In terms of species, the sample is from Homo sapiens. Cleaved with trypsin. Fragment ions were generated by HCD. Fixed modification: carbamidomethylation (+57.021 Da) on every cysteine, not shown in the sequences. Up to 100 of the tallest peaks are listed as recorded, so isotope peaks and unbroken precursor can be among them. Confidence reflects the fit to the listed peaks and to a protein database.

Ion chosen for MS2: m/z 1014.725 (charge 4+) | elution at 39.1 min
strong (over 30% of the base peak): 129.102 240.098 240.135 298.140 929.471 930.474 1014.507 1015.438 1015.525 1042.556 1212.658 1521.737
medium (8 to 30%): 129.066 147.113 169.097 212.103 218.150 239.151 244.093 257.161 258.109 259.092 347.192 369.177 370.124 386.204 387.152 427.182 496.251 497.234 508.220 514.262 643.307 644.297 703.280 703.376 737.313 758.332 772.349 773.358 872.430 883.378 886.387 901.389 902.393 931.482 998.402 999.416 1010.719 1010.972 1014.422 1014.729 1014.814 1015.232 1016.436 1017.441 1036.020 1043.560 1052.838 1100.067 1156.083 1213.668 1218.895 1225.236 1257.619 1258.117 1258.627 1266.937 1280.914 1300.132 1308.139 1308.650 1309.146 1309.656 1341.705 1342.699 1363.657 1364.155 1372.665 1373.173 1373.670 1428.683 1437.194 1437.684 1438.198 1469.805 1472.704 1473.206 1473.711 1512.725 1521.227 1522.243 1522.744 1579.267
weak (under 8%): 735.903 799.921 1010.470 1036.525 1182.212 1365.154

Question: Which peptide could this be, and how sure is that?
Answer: (ac)-SQKQEEENPAEETGEEKQDTQEKEGILPERAEEAK
Certainty: confident, 99%

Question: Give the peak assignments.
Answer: y1-H2O (129.102), y1 (147.113), int PA (169.097), int NP (212.103), y2 (218.150), b2-H2O (240.098), int EN (244.093), int QK (257.161), b2 (258.109), int EE (259.092), int PAE (298.140), y3 (347.192), b3-NH3 (369.177), b3 (386.204), int QEE (387.152), int PAEE (427.182), b4-H2O (496.251), b4-NH3 (497.234), b8^2+ (508.220), b4 (514.262), b5 (643.307), y6 (703.376), b6 (772.349), b6 M+1 (773.358), y14^2+ (799.921), y23^3+ (872.430), b7-H2O (883.378), b7 (901.389), b7 M+1 (902.393), y8 (929.471), y8 M+1 (930.474), y8 M+2 (931.482), b8-NH3 (998.402), p-NH3^4+ (1010.470), p-NH3^4+ M+1 (1010.719), p-NH3^4+ M+2 (1010.972), p^4+ (1014.729), y18^2+ (1036.020), y18^2+ M+1 (1036.525), y9 (1042.556), y9 M+1 (1043.560), y19^2+ (1100.067), y20-NH3^2+ (1156.083), y11 (1212.658), y11 M+1 (1213.668), y22^2+ (1257.619), y22^2+ M+1 (1258.117), y22^2+ M+2 (1258.627), y33^3+ (1266.937), y23^2+ (1308.139), y23^2+ M+1 (1308.650), y23^2+ M+2 (1309.146), y23^2+ M+3 (1309.656), y12 (1341.705), y12 M+1 (1342.699), y24-H2O^2+ (1363.657), y24-H2O^2+ M+1 (1364.155), y24^2+ (1372.665), y24^2+ M+1 (1373.173), y24^2+ M+2 (1373.670), y25-NH3^2+ (1428.683), y25^2+ (1437.194), y25^2+ M+1 (1437.684), y25^2+ M+2 (1438.198), y13 (1469.805), y26^2+ (1472.704), y26^2+ M+1 (1473.206), y26^2+ M+2 (1473.711), y27-NH3^2+ (1512.725), y27^2+ (1521.227), y27^2+ M+1 (1521.737), y27^2+ M+2 (1522.243), y27^2+ M+3 (1522.744)

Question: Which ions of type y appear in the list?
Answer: y1, y2, y3, y6, y8, y9, y11, y12, y13, y14, y18, y19, y22, y23, y24, y25, y26, y27 and y33.

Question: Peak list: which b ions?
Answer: b2, b3, b4, b5, b6, b7 and b8.

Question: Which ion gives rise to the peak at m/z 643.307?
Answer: Assignment for m/z 643.307: b5, i.e. the first 5 residues (SQKQE), charge 1+.